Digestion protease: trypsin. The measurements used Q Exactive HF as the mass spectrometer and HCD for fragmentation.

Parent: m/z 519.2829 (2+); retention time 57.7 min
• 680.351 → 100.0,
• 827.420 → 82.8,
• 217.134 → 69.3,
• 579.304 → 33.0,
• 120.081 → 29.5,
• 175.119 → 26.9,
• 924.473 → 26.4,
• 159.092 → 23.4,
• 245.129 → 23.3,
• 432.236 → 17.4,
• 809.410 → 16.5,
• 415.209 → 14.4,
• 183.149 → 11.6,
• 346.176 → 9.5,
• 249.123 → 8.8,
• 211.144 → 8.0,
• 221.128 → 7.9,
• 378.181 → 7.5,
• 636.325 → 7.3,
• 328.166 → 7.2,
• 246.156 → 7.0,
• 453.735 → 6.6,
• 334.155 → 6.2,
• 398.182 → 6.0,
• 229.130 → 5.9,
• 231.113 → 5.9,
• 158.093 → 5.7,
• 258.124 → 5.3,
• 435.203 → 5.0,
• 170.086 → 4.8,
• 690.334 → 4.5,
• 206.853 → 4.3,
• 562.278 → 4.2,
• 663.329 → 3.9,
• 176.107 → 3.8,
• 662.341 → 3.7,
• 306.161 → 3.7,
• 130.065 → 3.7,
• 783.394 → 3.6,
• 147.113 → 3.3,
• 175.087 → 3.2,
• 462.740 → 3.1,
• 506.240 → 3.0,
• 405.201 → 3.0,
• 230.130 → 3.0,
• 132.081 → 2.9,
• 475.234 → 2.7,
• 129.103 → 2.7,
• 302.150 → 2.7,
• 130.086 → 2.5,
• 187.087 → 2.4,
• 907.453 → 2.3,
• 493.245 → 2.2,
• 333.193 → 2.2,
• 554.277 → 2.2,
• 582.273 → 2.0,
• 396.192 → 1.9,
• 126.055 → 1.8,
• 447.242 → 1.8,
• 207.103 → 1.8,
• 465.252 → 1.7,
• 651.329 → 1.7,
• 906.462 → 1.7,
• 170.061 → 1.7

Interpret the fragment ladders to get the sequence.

Precursor m/z = 519.2829, charge = 2+, neutral mass = 1036.551 Da.

y-ion ladder, read starting at the C-terminus, from H2O plus a proton (19.018):
y1 175.119: +156.101 = R
y2 246.156: +71.037 = A
y3 432.236: +186.080 = W
y4 579.304: +147.068 = F
y5 680.351: +101.047 = T
y6 827.420: +147.069 = F
y7 924.473: +97.053 = P
What is left from the last y ion to MH+: 113.09 = L/I

Sequence matched: IPFTFWAR (theoretical mass 1036.549 Da). Note that the steps do not separate L from I.

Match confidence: very strong, 99%
Labelled peaks: y5 680.351 | y6 827.420 | int(PF-CO) 217.134 | y4 579.304 | immonium F 120.081 | y1 175.119 | y7 924.473 | immonium W 159.092 | int(PF) 245.129 | y3 432.236 | y6-H2O 809.410 | y3-NH3 415.209 | a2 183.149 | int(PFT) 346.176 | int(FT) 249.123 | b2 211.144 | int(FT-CO) 221.128 | int(FTF-H2O) 378.181 | int(PFT-H2O) 328.166 | y2 246.156 | y7-H2O^2 453.735 | int(FW) 334.155 | y2-NH3 229.130 | int(FT-H2O) 231.113 | y1-NH3 158.093 | int(WA) 258.124 | int(TFW) 435.203 | y4-NH3 562.278 | y5-NH3 663.329 | y5-H2O 662.341 | int(FW-CO) 306.161 | y7^2 462.740 | int(TFWA) 506.240 | int(WA-CO) 230.130 | y7-NH3 907.453 | int(PFTF) 493.245 | int(FTFW) 582.273 | int(FTF) 396.192 | y7-H2O 906.462